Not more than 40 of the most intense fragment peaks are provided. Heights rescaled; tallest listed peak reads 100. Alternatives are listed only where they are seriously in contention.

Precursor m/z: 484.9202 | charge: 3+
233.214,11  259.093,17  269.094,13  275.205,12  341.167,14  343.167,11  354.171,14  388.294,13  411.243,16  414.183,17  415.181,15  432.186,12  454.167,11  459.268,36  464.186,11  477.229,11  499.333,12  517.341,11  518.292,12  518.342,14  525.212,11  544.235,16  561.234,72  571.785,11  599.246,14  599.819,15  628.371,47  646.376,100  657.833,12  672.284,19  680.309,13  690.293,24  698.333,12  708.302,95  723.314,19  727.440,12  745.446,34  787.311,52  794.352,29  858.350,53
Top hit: C[Propionamide]KEEFVEEIKK (near certain)
PTMs: propionamide on C1 | Formula: C64H105N15O21S | Mass error: +4.0 ppm | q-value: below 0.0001 | Source protein: Zinc finger MYND domain-containing protein 11 (ZMYND11, Q15326) | Position in protein: 535-545 | Taxon: Homo sapiens
Peak identities:
275.21: y2
388.29: y3
517.34: y4
646.38: y5
745.45: y6
432.19: b3
561.23: b4
708.30: b5
499.33: y4-18
628.37: y5-18
727.44: y6-18
414.18: b3-18
690.29: b5-18
680.31: a5
259.09: internal-EE

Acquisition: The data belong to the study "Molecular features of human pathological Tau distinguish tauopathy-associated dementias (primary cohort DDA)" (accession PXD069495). The sample is from Homo sapiens. Experimental condition: material: cerebral cortex; clinical group: chronic traumatic encephalopathy; extract: sarkosyl-insoluble fraction. The enzyme used for digestion was trypsin. These spectra were measured on timsTOF Pro.